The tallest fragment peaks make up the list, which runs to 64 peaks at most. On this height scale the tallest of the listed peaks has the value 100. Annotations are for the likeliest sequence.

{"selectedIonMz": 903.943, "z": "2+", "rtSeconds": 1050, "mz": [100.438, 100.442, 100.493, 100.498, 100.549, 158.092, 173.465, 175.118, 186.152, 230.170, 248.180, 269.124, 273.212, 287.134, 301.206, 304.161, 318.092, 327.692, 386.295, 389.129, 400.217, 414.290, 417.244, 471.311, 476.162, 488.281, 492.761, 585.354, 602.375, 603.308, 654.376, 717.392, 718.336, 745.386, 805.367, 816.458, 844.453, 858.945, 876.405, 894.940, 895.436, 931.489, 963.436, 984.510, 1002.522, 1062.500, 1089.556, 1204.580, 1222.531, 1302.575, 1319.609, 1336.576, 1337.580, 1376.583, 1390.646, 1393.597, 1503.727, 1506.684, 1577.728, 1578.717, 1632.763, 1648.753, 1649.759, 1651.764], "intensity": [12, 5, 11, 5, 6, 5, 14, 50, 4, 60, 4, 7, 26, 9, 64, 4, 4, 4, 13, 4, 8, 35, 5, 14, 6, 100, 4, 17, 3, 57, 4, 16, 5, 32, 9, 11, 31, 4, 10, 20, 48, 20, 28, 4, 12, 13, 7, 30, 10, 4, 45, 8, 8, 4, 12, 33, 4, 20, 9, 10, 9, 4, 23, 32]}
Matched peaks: 158.09 (y(1)-NH3), 175.12 (y(1)), 230.17 (tag ion), 273.21 (a(1)), 287.13 (y(2)-NH3), 301.21 (b(1)), 304.16 (y(2)), 318.09 (internal-SDD), 386.30 (a(2)), 389.13 (internal-ASDD), 400.22 (y(3)-NH3), 414.29 (b(2)), 417.24 (y(3)), 471.31 (b(3)), 488.28 (y(4)), 585.35 (b(4)), 603.31 (y(5)), 717.39 (a(5)), 718.34 (y(6)), 745.39 (b(5)), 805.37 (y(7)), 816.46 (a(6)), 844.45 (b(6)), 876.41 (y(8)), 894.94 (precursor-H2O 2+), 895.44 (precursor-NH3 2+), 931.49 (b(7)), 963.44 (y(9)), 984.51 (b(8)-H2O), 1002.52 (b(8)), 1062.50 (y(10)), 1089.56 (b(9)), 1204.58 (b(10)), 1222.53 (y(11)), 1302.58 (b(11)-NH3), 1319.61 (b(11)), 1336.58 (y(12)), 1337.58 (y(12) iso1), 1376.58 (y(13)-NH3), 1390.65 (b(12)), 1393.60 (y(13)), 1503.73 (b(13)), 1506.68 (y(14)), 1632.76 (b(14))
Candidate peptides:
1. (+229.16)-ALGNC(+57.02)VSASDDALER (high)
Modified residues: a TMT 6/10/11-plex tag on the N-terminus and carbamidomethylation on C5 | Matched intensity: 85% | Bonds covered: 14 of 14 | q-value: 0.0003 | Observed mass: 1805.871 Da

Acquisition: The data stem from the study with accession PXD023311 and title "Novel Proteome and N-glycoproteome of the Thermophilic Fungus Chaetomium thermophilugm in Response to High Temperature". The biological material was derived from Thermochaetoides thermophila. Experimental condition: strain: CGMCC 3.17990; material: mycelium; medium: CCM medium; time: 3 days growth; temperature: 30, 50 and 55 °C mixed in one TMT set; fraction: 4. The peptides come from proteins digested with trypsin. Spectra were acquired by HCD fragmentation; the instrument was Q Exactive Plus.